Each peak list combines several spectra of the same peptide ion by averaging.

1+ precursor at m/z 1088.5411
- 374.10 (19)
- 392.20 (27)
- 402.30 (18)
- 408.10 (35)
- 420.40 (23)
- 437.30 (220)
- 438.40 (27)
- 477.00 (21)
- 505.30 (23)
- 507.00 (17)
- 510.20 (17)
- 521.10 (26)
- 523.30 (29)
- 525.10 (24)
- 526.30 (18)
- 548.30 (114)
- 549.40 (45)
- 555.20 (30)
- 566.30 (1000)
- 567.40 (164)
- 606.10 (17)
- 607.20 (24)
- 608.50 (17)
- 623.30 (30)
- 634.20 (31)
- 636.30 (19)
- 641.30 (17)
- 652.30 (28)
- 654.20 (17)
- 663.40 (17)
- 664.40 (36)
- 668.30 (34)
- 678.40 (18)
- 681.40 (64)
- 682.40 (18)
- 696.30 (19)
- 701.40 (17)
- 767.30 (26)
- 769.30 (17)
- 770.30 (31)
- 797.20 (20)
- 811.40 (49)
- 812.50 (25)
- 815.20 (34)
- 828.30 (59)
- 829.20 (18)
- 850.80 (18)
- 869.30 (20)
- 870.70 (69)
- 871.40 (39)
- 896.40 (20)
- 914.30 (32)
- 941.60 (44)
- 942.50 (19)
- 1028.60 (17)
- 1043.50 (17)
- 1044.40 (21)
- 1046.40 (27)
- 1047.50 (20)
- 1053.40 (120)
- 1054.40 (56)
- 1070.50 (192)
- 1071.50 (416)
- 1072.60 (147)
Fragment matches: {"437.30": "y3 +YVR", "566.30": "y4 +E", "548.30": "y4-H2O", "1070.50": "precursor-H2O", "1071.50": "precursor-NH3", "438.40": "y3 isotope", "549.40": "y4-H2O isotope", "567.40": "y4 isotope"}
Suggested sequence: FLFDEYVR
Chance of being right: 99%
Next best: none
Matched intensity: 56%; Bond coverage: 2 of 7

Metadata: Origin (species): Escherichia coli. Ions fragmented via CID. MS2 resolution: low (0.5 m/z tolerance).